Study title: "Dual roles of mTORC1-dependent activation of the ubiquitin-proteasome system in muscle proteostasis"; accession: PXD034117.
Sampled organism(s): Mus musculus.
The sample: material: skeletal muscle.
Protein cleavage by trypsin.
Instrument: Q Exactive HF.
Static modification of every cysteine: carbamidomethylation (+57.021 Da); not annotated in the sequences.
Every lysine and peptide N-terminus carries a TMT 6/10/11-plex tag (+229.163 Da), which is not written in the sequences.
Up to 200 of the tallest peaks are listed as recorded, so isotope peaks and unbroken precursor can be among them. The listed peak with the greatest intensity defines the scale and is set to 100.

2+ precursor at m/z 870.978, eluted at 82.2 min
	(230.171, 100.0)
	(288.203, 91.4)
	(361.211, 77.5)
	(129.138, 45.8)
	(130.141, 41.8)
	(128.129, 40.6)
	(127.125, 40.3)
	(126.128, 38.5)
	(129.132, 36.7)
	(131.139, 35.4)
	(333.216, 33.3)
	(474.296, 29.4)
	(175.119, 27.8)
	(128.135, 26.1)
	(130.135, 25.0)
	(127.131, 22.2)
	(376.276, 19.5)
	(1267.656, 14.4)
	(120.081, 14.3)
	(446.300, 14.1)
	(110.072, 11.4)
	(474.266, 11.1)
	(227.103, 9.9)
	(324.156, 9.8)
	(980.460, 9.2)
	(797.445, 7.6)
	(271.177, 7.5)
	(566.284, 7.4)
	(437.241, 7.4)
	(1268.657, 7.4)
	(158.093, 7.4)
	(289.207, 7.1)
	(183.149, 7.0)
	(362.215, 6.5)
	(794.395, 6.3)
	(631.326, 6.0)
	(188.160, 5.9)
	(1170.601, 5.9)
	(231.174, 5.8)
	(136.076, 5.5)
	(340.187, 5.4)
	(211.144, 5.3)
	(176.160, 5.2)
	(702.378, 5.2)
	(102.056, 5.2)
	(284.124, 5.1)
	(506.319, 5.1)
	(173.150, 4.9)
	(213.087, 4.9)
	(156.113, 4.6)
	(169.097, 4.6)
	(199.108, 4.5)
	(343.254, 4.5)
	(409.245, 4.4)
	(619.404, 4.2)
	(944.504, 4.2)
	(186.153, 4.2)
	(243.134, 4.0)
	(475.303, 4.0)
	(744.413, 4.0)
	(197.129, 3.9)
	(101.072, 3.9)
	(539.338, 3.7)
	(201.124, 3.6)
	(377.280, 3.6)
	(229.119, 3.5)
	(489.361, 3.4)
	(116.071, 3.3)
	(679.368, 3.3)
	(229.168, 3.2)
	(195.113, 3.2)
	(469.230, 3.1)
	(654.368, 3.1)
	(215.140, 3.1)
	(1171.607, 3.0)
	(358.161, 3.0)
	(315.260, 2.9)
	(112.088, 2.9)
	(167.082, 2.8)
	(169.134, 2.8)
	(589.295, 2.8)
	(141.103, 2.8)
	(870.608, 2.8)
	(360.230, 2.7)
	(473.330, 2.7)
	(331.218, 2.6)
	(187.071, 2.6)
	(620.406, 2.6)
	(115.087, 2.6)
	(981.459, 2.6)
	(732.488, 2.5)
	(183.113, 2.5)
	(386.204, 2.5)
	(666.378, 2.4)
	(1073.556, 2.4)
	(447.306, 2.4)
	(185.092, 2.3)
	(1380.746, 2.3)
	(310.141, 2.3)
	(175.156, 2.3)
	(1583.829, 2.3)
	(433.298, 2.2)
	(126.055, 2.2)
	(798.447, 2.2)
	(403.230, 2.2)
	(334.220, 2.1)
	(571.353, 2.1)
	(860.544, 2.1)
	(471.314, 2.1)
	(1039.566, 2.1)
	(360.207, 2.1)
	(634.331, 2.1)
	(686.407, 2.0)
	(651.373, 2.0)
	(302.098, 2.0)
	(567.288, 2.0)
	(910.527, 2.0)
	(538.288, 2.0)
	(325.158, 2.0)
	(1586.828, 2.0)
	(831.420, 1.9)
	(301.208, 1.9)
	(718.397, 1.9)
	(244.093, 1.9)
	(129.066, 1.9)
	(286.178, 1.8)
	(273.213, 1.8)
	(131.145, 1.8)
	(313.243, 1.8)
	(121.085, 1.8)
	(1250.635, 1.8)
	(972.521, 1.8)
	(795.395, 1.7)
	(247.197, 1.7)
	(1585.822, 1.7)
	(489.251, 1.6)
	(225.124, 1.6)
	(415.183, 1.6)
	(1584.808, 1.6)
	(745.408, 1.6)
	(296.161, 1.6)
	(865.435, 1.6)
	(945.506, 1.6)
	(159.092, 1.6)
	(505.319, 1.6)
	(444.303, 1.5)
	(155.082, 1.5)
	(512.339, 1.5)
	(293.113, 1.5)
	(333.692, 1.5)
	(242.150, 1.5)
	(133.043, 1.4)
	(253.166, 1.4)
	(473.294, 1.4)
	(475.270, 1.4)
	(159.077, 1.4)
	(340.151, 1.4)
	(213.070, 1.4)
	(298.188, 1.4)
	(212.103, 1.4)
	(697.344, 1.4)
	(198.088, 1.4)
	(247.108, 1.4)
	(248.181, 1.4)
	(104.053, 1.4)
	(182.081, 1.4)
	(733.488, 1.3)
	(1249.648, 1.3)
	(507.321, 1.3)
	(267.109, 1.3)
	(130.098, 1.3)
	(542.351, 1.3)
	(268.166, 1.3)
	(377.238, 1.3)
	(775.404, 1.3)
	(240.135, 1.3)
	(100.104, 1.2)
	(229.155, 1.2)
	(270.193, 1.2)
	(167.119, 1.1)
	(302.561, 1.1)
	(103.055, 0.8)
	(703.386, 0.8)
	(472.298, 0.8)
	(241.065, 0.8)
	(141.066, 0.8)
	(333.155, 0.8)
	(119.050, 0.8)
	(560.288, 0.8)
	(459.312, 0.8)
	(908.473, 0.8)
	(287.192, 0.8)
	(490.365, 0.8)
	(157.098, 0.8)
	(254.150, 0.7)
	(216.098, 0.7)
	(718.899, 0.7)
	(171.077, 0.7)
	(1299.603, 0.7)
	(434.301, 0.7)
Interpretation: MLPPEIELDADLR
Confidence: firm, 99%
Chemical formula: C74[13C]4H130N17[15N]O24S
Matched intensity: 76%
Cleavages seen: 12 of 12
Species: Mus musculus
Residues whose order the peaks leave open: none
Fragment ions: {"230.171": "intact tag", "288.203": "y2", "361.211": "b1", "129.138": "reporter", "130.141": "reporter", "128.129": "reporter", "127.125": "reporter", "126.128": "reporter", "129.132": "reporter", "131.139": "reporter", "333.216": "a1", "474.296": "b2", "175.119": "y1", "128.135": "reporter", "130.135": "reporter", "127.131": "reporter", "1267.656": "y11", "446.300": "a2", "474.266": "y4", "227.103": "int PE", "324.156": "int PPE", "797.445": "b5", "271.177": "y2-NH3", "566.284": "int PPEIE", "437.241": "int LPPE", "1268.657": "y11 13C", "158.093": "y1-NH3", "289.207": "y2 13C", "183.149": "int LP-CO", "362.215": "b1 13C", "1170.601": "y10", "231.174": "intact tag 13C", "340.187": "int PEI", "211.144": "int LP", "702.378": "y6", "102.056": "Imm-E", "199.108": "int PE-CO", "944.504": "y8", "243.134": "int EI", "475.303": "b2 13C", "201.124": "int LD-CO", "229.119": "int LD", "679.368": "int PPEIEL", "195.113": "int PP", "469.230": "int PEIE", "215.140": "int EI-CO", "1171.607": "y10 13C", "358.161": "int ELD", "112.088": "Imm-R-NH3", "589.295": "y5", "187.071": "int DA", "386.204": "y3-NH3", "1073.556": "y9", "447.306": "a2 13C", "1380.746": "y12", "798.447": "b5 13C", "403.230": "y3", "334.220": "a1 13C", "571.353": "b3", "1039.566": "b7", "634.331": "y11(2+)", "302.098": "int DAD", "567.288": "int PPEIE 13C", "910.527": "b6", "325.158": "int PPE 13C", "831.420": "y7", "131.145": "reporter", "1250.635": "y11-NH3", "225.124": "int EI-H2O", "415.183": "int LDAD", "945.506": "y8 13C", "475.270": "y4 13C", "159.077": "int DA-CO", "340.151": "int ELD-H2O", "697.344": "int PEIELD", "104.053": "Imm-M", "270.193": "y2-H2O", "167.119": "int PP-CO", "703.386": "y6 13C"}
Looks chimeric with: SGDAAIVEMVPGKPMCVESFSQYPPLGR/4 at m/z 870.95, with b3 489.251, b4 560.288, b5 631.326, b6 744.413, b8 972.521